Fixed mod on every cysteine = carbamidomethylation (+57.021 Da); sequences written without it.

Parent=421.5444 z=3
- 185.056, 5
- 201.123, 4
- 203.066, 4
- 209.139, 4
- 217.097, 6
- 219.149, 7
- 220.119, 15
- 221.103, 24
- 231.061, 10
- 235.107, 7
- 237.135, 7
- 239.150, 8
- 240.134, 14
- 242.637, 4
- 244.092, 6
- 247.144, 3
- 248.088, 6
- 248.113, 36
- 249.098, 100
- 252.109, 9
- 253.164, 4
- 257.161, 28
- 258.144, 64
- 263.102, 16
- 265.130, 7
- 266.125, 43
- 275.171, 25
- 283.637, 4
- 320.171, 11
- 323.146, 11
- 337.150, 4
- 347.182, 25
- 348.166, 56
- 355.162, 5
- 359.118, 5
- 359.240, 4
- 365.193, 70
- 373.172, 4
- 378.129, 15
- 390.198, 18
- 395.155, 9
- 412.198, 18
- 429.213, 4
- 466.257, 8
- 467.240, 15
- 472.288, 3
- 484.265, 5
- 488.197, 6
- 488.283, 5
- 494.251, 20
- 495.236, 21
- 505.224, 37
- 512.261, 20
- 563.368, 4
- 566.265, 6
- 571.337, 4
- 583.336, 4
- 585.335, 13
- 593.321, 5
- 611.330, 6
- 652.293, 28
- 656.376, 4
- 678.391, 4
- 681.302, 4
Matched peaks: 275.171 is y2, 390.198 is y3, 505.224 is y4, 652.293 is y5, 266.125 is b2, 365.193 is b3, 512.261 is b4, 611.330 is b5, 257.161 is y2-H2O, 258.144 is y2-NH3, 373.172 is y3-NH3, 488.197 is y4-NH3, 248.113 is b2-H2O, 249.098 is b2-NH3, 347.182 is b3-H2O, 348.166 is b3-NH3, 494.251 is b4-H2O, 495.236 is b4-NH3, 593.321 is b5-H2O, 484.265 is a4, 583.336 is a5, 203.066 is internal DD-CO, 209.139 is internal HV-CO, 219.149 is internal VF-CO, 231.061 is internal DD, 235.107 is internal FD-CO, 237.135 is internal HV, 244.092 is internal DQ, 247.144 is internal VF, 263.102 is internal FD, 359.118 is internal DDQ, 378.129 is internal FDD
Candidate: QHVFVFDDQK (99%)
Mass error: +1.8 ppm; Explained intensity: 74%; Bonds covered: 7 of 9; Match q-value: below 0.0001; Precursor neutral mass: 1261.611 Da

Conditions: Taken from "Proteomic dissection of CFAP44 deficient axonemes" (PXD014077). Source organism: Leishmania mexicana MHOM/GT/2001/U1103. Conditions of this sample: strain: MHOM/GT/2001/U1103 Cas9 T7; material: flagellar skeletons (axonemes) of promastigotes; genotype: parental (Cas9 T7); extract: detergent- and salt-insoluble flagellar skeleton fraction. Protease used: trypsin. Measured on Q Exactive (HCD).